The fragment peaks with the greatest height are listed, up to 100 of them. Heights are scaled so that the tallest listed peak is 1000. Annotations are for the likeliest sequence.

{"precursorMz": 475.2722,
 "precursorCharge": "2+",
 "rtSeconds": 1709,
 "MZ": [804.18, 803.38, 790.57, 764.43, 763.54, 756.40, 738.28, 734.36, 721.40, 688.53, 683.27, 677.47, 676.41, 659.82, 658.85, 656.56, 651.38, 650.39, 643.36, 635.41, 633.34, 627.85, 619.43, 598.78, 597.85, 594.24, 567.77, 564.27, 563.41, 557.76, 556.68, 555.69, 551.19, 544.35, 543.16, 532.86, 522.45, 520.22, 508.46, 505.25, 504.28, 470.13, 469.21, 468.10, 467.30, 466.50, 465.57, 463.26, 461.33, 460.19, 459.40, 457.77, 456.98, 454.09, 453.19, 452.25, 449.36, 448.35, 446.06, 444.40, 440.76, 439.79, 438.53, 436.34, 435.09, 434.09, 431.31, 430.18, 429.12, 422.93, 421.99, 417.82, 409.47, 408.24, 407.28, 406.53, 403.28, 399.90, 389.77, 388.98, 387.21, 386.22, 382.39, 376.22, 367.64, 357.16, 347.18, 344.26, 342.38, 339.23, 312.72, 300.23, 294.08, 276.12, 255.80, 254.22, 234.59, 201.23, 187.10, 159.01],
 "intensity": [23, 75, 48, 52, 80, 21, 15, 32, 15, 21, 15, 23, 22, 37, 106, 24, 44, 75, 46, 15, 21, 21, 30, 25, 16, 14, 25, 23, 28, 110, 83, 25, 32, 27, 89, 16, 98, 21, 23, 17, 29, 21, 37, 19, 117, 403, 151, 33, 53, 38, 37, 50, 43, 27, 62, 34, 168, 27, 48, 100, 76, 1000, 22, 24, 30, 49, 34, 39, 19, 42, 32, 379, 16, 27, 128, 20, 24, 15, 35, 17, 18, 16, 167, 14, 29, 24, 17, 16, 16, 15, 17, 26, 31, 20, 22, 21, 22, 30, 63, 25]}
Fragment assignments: 294.08 y(2), 407.28 y(3), 522.45 y(4), 650.39 y(5), 763.54 y(6), 382.39 y(6)^2+, 417.82 y(7)^2+, 187.10 b(2), 300.23 b(3), 543.16 b(5), 803.38 b(7), 504.28 y(4)-H2O, 159.01 a(2), 466.50 prec-H2O^2+, 408.24 y(3) M+1, 544.35 b(5) M+1
Plausible peptides:
1) DALKDIFK (99%)
Intensity explained: 30%
Bonds covered: 7 of 7
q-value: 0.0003
From protein: Chromosomal replication initiator protein DnaA (dnaA, A0ABT5UTZ1)
Protein positions: 341-348
Taxon: Eubacterium limosum
Precursor neutral mass: 948.530 Da

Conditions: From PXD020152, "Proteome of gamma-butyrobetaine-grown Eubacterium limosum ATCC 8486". Species: Eubacterium limosum. Experimental condition: strain: ATCC 8486; genome: CP019962.1; material: cells; treatment: gamma-butyrobetaine as growth substrate; dose: 50 mM; medium: defined anaerobic low salt medium. Protein digestion was performed with trypsin. Instrument of acquisition: Orbitrap Fusion. The fragment scans are low resolution (about ±0.5 m/z).